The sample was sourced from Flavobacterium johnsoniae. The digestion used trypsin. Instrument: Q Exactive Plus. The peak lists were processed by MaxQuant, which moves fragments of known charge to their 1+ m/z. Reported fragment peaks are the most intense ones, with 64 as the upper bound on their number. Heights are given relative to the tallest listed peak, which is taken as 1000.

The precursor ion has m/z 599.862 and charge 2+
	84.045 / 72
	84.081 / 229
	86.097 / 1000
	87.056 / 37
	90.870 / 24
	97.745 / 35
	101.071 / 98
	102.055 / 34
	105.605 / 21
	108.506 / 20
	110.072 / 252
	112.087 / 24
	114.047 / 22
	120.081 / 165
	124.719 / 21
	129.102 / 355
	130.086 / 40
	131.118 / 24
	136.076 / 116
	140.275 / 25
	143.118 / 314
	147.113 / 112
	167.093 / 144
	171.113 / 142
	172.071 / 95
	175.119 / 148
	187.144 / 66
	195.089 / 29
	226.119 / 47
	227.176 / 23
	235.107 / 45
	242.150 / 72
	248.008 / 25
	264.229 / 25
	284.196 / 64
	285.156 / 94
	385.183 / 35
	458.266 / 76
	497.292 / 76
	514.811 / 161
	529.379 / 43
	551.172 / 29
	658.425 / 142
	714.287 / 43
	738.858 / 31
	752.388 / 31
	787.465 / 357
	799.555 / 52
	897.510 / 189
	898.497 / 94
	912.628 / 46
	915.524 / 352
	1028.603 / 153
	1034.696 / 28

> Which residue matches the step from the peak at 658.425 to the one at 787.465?
The match is glutamate (E): gap 129.040, residue mass 129.043.

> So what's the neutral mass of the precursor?
The m/z less the proton mass (1.00728), all multiplied by 2, is 1197.709 Da.

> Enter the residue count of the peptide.
10 residues in total.

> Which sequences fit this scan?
{"GLIQEELIKR": "very strong"}

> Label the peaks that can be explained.
y1 175.119
y4 529.379
y5 658.425
y6 787.465
y7 915.524
y7^2 458.266
y8 1028.603
y8^2 514.811
b2 171.113
b3 284.196
y7-H2O 897.510
y7-NH3 898.497
a2 143.118
int(LI) 227.176
int(IQ) 242.150
immonium E-H2O 84.045
immonium K-NH3 84.081
immonium L/I 86.097
immonium Q 101.071
immonium E 102.055
immonium R-NH3 112.087

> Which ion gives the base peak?
m/z 86.097 = immonium L/I; the immonium ion of leucine or isoleucine.

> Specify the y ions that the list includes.
y1, y4, y5, y6, y7 and y8.